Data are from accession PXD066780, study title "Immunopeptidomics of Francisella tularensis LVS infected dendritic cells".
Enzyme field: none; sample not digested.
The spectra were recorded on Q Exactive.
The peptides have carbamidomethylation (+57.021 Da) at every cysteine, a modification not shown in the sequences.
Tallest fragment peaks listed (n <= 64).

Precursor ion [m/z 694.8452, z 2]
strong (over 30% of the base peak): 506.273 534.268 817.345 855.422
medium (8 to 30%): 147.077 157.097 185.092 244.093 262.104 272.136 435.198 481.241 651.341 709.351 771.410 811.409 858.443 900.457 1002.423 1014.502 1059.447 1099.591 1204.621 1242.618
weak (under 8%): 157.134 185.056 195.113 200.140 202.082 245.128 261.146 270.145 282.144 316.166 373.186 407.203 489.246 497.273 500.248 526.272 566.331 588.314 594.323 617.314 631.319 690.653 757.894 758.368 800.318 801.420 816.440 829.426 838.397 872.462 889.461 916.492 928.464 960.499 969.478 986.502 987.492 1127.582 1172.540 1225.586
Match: RDYVPPTANLDQ, confident
Elemental formula: C60H93N17O21 | Backbone bonds with an ion: 9 of 11 | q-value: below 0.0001 | Source protein: Staphylococcal nuclease domain-containing protein 1 (Snd1, Q78PY7) | Protein's organism: Mus musculus | Observed mass: 1387.676 Da
Assigned peaks: b4 534.268 | a4 506.273 | y8 855.422 | a10 1099.591 | b9 1014.502 | b3 435.198 | y2 262.104 | b11 1242.618 | b8 900.457 | y1 147.077 | b2 272.136 | internal PPTAN 481.241 | y2-18 244.093 | b7-18 811.409 | b7 829.426 | b10 1127.582 | y7 758.368 | b5 631.319 | a8 872.462 | y8-17 838.397 | internal PPTANL 594.323 | b11-17 1225.586 | a9 986.502 | internal PTA 270.145 | internal PTANL 497.273 | internal PP 195.113 | a3 407.203